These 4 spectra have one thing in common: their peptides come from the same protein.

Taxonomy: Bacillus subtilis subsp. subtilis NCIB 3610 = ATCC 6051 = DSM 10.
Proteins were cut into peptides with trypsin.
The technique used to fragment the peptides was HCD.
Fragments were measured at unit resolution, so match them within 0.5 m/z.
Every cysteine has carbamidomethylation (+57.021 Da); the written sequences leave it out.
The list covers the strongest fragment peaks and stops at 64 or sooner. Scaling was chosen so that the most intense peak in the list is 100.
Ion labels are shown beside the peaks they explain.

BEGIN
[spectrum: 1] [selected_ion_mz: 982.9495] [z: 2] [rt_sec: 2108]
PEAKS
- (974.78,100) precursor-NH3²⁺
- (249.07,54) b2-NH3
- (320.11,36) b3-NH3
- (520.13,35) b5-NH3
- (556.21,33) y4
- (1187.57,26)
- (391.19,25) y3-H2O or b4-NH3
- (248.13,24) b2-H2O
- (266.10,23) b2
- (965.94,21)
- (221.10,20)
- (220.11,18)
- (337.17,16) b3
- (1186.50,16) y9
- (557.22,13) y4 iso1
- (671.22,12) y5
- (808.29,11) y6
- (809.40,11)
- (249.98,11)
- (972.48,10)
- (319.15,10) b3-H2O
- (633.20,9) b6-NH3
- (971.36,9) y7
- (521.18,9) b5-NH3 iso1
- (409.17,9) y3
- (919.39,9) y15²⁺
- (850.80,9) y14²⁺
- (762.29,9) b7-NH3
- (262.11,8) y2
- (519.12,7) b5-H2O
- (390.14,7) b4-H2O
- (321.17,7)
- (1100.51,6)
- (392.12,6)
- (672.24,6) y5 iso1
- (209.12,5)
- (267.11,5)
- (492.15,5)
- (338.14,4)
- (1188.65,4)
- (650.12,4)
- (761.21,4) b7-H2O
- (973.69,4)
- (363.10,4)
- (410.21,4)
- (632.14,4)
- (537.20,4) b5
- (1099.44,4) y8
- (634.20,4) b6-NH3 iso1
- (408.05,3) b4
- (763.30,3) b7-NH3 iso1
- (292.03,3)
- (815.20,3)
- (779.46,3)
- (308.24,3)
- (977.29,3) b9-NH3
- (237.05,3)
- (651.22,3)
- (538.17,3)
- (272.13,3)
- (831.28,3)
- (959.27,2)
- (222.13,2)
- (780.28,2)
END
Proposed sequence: QHAAELESQYHDFFSR - confident

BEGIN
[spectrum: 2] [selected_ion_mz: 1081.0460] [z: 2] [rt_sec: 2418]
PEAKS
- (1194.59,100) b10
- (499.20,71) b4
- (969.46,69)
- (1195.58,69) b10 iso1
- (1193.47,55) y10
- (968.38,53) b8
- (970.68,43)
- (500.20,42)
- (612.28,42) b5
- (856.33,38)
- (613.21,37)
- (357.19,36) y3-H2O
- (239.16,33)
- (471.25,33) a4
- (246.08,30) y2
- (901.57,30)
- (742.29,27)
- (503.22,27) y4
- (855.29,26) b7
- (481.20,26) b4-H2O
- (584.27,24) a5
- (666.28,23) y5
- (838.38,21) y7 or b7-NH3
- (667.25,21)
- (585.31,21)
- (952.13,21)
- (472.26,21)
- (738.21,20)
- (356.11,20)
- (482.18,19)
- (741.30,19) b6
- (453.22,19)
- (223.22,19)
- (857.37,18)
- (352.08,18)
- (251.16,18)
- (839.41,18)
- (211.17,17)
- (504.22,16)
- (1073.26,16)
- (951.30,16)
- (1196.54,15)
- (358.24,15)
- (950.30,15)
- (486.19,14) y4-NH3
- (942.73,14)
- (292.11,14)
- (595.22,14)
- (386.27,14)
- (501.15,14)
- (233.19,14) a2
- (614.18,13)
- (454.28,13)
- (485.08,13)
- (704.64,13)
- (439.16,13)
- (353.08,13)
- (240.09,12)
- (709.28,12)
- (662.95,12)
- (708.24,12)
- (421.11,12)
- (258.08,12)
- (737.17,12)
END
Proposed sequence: IFTHIENLPEETAYQEVK - confident

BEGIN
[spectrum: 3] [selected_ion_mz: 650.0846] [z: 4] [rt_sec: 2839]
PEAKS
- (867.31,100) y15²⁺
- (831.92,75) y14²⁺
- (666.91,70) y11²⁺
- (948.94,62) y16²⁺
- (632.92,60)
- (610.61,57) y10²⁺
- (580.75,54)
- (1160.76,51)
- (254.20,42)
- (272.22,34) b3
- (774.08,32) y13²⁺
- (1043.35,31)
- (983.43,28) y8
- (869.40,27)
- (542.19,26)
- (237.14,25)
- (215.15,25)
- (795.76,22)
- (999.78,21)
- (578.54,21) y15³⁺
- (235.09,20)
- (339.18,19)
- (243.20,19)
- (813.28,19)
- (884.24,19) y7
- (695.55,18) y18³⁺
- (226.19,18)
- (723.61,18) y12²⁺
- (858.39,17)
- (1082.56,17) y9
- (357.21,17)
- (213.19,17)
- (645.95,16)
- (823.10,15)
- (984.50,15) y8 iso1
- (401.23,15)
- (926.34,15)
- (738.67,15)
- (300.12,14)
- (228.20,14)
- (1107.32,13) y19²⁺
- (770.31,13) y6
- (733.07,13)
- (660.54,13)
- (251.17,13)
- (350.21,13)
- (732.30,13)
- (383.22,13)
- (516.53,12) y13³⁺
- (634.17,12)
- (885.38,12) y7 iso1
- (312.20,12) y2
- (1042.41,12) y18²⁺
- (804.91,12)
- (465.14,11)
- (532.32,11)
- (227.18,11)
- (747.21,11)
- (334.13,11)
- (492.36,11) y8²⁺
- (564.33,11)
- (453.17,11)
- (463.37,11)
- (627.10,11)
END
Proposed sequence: LGTLESTYADTILHVVNHGTYHR - confident

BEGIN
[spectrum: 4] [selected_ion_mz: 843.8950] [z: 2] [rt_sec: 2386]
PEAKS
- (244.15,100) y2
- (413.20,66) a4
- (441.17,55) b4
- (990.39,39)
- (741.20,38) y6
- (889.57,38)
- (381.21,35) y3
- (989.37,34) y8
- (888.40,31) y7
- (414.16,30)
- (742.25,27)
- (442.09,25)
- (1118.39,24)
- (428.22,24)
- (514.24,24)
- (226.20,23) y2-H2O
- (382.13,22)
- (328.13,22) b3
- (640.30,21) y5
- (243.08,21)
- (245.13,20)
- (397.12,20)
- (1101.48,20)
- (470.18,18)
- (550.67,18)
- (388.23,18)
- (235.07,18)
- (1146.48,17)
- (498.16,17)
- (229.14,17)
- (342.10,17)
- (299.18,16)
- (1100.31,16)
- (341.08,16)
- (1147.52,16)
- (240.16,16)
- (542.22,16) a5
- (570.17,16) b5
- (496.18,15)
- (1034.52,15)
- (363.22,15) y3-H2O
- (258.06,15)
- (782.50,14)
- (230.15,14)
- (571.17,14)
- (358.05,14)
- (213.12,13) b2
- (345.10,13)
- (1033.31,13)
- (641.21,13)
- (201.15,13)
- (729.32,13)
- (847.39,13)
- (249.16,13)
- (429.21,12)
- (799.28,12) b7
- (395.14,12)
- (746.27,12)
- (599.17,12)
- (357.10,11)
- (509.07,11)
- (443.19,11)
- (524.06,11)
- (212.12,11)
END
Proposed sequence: [Gln->pyro-Glu]-QTDLEQTFTMQHPK - confident

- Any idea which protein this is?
  Uncharacterized protein YisT (yisT, O07939).

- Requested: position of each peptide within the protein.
  IFTHIENLPEETAYQEVK (18-35), QHAAELESQYHDFFSR (86-101), QTDLEQTFTMQHPK (102-115), LGTLESTYADTILHVVNHGTYHR (116-138).

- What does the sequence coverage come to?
  The covered part amounts to 71 of 169 residues (42%).